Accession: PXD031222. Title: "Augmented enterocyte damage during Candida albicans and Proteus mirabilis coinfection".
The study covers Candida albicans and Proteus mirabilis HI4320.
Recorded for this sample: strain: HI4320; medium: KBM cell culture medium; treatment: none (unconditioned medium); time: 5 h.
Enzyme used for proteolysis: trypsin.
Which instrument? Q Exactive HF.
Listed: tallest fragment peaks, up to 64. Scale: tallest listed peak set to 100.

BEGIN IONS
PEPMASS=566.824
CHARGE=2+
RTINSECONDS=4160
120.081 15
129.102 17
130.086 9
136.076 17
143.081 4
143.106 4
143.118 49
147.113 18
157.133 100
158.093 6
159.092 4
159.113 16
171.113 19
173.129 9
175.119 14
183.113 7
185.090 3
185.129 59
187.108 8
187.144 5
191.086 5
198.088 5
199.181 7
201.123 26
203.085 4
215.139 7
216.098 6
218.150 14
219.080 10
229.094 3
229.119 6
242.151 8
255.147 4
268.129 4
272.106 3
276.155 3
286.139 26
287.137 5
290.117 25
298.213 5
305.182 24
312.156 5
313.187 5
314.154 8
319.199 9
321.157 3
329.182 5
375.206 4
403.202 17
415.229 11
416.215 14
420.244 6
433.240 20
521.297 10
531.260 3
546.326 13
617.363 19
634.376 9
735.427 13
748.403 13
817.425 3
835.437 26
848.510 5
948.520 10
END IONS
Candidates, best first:
1. ALLSMAIQSAK 0.99
Calculated mass: 1131.6322 Da | Matched intensity: 61% | Backbone bonds with an ion: 9 of 10 | From protein: Phosphoenolpyruvate synthase (ppsA, B4EX56) | Taxon: Proteus mirabilis | Order not shown by the fragments: A1-L2
Assignments: a2 at 157.133 | b2 at 185.129 | y2-NH3 at 201.123 | y8 at 835.437 | internal-SMA at 290.117 | y3 at 305.182 | y4 at 433.240 | y6 at 617.363 | y1 at 147.113 | y1-H2O at 129.102 | internal-LSMA at 403.202 | y4-NH3 at 416.215 | y2 at 218.150 | y7 at 748.403 | y5 at 546.326 | y4-H2O at 415.229 | internal-SM at 219.080 | y9 at 948.520 | y1-NH3 at 130.086 | internal-IQ at 242.151 | internal-QS at 216.098 | internal-SM-CO at 191.086 | internal-QS-H2O at 198.088 | internal-IQS at 329.182 | b3 at 298.213 | internal-AIQ at 313.187 | internal-QSA at 287.137 | internal-MA at 203.085 | internal-SMA-H2O at 272.106 | y8-H2O at 817.425
Probable second peptide in the scan: GLDITITTTAK/2 at m/z 567.32, with b2 at 171.113 | b3 at 286.139 | y3 at 319.199 | y4 at 420.244 | y5 at 521.297 | y6 at 634.376 | y7 at 735.427 | y8 at 848.510